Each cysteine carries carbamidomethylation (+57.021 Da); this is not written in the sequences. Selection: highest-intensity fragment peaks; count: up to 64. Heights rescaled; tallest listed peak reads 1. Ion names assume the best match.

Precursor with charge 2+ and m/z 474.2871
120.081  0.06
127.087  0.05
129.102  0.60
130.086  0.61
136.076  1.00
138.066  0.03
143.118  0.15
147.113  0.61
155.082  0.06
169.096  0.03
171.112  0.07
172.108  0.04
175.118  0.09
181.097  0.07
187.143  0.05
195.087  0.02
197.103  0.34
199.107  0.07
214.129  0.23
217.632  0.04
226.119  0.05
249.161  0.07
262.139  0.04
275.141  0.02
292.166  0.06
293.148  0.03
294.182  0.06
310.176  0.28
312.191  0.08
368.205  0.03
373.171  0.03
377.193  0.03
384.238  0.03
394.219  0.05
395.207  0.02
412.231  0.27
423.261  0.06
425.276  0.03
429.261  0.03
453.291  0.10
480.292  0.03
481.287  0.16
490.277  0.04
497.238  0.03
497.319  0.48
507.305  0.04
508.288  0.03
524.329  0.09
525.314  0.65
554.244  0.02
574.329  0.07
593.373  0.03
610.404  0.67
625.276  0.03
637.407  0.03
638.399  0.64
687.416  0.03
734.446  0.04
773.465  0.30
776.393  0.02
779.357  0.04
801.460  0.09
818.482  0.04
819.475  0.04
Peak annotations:
mz,ion
147.11,y1 +K
310.18,y2 +Y
423.26,y3 +L
169.10,b2 +AP
412.23,b4 +SR
525.31,b5 +I
638.40,b6 +L
801.46,b7 +Y
129.10,y1-18
130.09,y1-17
292.17,y2-18
293.15,y2-17
394.22,b4-18
395.21,b4-17
507.31,b5-18
508.29,b5-17
384.24,a4
497.32,a5
610.40,a6
773.47,a7
136.08,imm(Y)
Best candidate: APSRILYK
How sure: 98%
Molecular formula: C44H74N12O11 | Calculated mass: 946.5600 Da | Matched intensity: 71% | Bonds covered: 5 of 7 | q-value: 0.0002 | Protein: Large ribosomal subunit protein uL13 (RPL16A, Q5AB87) | Observed mass: 946.560 Da | Order taken from the database: A1-P2, S3-R4

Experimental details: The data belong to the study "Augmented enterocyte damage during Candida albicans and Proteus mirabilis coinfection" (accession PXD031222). Organisms in this study: Candida albicans and Proteus mirabilis HI4320. Conditions of this sample: strain: HI4320; medium: KBM cell culture medium; treatment: none (unconditioned medium); time: 5 h. Enzymatic digestion was performed using trypsin. The mass spectrometer used for acquisition was Q Exactive HF.